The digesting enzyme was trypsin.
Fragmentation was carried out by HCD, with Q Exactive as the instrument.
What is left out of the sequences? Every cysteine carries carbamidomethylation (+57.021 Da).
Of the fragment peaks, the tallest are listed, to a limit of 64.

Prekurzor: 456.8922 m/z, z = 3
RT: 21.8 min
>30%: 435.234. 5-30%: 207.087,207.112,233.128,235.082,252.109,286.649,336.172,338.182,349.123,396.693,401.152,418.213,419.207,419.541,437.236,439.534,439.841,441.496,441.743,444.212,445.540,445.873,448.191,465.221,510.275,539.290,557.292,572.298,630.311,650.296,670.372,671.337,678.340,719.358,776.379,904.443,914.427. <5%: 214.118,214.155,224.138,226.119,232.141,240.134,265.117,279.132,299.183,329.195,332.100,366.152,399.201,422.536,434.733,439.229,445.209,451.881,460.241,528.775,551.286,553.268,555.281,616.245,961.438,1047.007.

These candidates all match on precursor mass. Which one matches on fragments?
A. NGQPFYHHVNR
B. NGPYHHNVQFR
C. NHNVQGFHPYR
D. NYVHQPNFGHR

C, which is NHNVQGFHPYR. Matched ions (b and y): 0 for A, 0 for B, 11 for C and 1 for D.

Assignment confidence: 99%
Annotation: {"214.118": "internal NV", "235.082": "b2-NH3", "252.109": "b2", "286.649": "y4++", "338.182": "y2", "349.123": "b3-NH3", "366.152": "b3", "399.201": "internal NVQG", "418.213": "y3-NH3", "435.234": "y3", "444.212": "y7-NH3++", "448.191": "b4-NH3", "465.221": "b4", "572.298": "y4", "650.296": "b6", "719.358": "y5", "776.379": "y6", "904.443": "y7"}